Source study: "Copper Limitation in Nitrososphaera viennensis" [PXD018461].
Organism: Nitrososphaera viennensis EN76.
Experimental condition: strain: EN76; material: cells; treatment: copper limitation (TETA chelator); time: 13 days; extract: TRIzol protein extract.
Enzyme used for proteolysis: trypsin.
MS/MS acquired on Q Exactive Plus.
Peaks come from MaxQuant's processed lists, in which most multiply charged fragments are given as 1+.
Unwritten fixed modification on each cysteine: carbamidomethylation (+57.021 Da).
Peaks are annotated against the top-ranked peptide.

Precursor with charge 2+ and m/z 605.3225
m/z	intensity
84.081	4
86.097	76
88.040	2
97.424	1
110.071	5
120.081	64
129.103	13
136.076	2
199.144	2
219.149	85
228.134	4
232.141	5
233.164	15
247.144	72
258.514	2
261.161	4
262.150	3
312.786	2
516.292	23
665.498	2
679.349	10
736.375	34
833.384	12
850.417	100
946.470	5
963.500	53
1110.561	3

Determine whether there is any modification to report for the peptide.
No, none to report.

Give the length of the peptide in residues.
Peptide length = 11 residues.

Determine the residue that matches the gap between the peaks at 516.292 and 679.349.
The separation is 163.057, consistent with tyrosine (Y) at residue mass 163.063.

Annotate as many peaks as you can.
232.141 → y2
516.292 → y5
679.349 → y6
736.375 → y7
850.417 → y8
963.500 → y9
1110.561 → y10
247.144 → b2
833.384 → y8-NH3
946.470 → y9-NH3
219.149 → a2
228.134 → internal-IN
233.164 → internal-FI-CO
261.161 → internal-FI
86.097 → immonium L/I
120.081 → immonium F
136.076 → immonium Y

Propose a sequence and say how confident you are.
VFINGYGNIGR, probability 99%